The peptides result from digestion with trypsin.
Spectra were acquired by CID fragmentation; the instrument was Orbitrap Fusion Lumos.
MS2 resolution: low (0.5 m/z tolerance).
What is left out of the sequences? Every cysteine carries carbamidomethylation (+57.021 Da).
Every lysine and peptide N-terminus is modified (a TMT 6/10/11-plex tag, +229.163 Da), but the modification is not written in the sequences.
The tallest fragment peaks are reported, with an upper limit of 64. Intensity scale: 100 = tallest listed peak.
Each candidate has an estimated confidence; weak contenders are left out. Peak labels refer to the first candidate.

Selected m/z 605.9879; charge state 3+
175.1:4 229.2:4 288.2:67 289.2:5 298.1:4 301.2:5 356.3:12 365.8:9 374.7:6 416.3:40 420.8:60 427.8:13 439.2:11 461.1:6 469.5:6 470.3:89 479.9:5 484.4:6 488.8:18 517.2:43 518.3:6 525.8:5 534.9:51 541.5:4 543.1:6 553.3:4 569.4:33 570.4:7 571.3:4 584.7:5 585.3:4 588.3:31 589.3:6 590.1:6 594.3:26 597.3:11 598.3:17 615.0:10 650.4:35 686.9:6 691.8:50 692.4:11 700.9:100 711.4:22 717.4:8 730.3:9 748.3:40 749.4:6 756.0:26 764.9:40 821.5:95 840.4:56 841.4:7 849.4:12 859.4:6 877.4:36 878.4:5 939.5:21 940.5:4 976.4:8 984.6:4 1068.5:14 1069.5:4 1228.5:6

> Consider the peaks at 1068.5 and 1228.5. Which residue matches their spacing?
Gap of 160.0 observed, consistent with residue mass 160.0 for cysteine (C) with carbamidomethylation.

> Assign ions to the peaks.
ion	m/z
y1 +R	175.1
y2 +L	288.2
y3 +Q	416.3
y4 +T	517.2
y5 +A	588.3
y6 +C	748.3
y6++	374.7
y7 +E	877.4
y7++	439.2
y8 +V	976.4
y8++	488.8
y9++ +E	553.3
b1 +A	301.2
b4 +PAE	598.3
b5 +L	711.4
b5++	356.3
b6 +E	840.4
b6++	420.8
b7 +V	939.5
b7++	470.3
b8 +E	1068.5
b8++	534.9
b9 +C	1228.5
b9++	615.0
b10++ +A	650.4
b11++ +T	700.9
b12++ +Q	764.9
b13++ +L	821.5
y6-H2O	730.3
y7-H2O	859.4
y8-H2O++	479.9
b8-H2O++	525.8
b11-H2O++	691.8
b12-H2O++	756.0
y4 13C	518.3
y5 13C	589.3
b6 13C	841.4
y7 13C	878.4
b7 13C	940.5
b8 13C	1069.5

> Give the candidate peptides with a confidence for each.
APAELEVECATQLR (confidence 99%)

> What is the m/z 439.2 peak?
The signal at m/z 439.2 is annotated y7++: the last 7 residues (ECATQLR), charge 2+.

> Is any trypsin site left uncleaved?
Count: 0.